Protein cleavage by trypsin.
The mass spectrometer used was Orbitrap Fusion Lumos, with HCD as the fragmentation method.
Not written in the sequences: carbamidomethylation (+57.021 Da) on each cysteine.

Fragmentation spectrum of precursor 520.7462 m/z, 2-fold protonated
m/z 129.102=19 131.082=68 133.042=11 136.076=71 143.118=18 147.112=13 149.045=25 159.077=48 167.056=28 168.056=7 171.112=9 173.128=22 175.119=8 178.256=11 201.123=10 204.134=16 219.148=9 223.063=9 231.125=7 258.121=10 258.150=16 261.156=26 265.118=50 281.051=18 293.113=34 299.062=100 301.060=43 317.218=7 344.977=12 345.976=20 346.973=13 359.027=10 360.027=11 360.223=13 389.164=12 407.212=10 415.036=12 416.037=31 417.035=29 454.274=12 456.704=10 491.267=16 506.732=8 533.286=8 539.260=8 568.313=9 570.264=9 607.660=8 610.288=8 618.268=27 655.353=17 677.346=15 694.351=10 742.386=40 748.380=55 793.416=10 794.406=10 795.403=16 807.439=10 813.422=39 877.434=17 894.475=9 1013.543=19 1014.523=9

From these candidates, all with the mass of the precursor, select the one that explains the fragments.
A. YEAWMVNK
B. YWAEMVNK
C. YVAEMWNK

A, sequence YEAWMVNK. Per candidate, the matched b and y ions number 8 for A, 5 for B and 3 for C.

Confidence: near certain
Assigned peaks: y1-H2O 129.102 | Imm-Y 136.076 | y1 147.112 | y2 261.156 | a2 265.118 | b2 293.113 | y3 360.223 | int(AWM) 389.164 | y4 491.267 | y5 677.346 | y6 748.380 | y7 877.434
Probably mixed in: SAVADKHELLSLASSNHLGK/4 at m/z 520.03, with b2 159.077 | y2 204.134 | y3 317.218 | y6 655.353 | y7 742.386 | y8 813.422 | y10 1013.543